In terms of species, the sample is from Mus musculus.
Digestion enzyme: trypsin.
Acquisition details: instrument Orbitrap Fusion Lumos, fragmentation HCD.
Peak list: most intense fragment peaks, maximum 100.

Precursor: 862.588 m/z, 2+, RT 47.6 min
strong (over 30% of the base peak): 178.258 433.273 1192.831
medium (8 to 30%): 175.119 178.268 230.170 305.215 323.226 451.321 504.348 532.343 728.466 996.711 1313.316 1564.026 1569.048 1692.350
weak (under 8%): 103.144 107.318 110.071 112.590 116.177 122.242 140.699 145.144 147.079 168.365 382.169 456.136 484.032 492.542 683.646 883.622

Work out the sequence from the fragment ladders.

From precursor m/z 862.588 and charge 2+, the neutral mass comes to 1723.161 Da.

With water plus a proton (19.018) as the starting point, the y ladder from the C-terminus reads:
y1 451.321: +432.303 = K(+304.21)
y2 883.622: +432.301 = K(+304.21)
y3 996.711: +113.089 = L/I
y5 1192.831: +196.120 = possibly P + V (order not shown)
Mass difference, last y ion to MH+: 531.34 = possibly A + R, or L/I + N, or Q + V, after taking off the terminal +304.21 (order not shown)

b fragments, read from the N-terminus, starting with one proton (1.007):
b1 433.273: +432.266 = Q with the terminal +304.21
b2 532.343: +99.070 = V
b4 728.466: +196.123 = possibly P + V (order not shown)
(MH+ - H2O) less the final b ion: 977.69 = a gap (residues unknown)

What the steps support is [+304.2071]-QV<gap 196.123>LK[+304.2071]K[+304.2071]; they leave the rest open. L is written for L/I.

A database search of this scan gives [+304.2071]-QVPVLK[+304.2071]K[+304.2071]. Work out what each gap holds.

196.123 Da is PV, whose residues add up to 196.121.
The whole peptide comes to 1723.154 Da, against 1723.161 measured.

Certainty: 99%
Peaks accounted for:
  305.215 whole tag
  433.273 b(1)
  451.321 y(1)
  504.348 a(2)
  532.343 b(2)
  728.466 b(4)
  883.622 y(2)
  996.711 y(3)
  1192.831 y(5)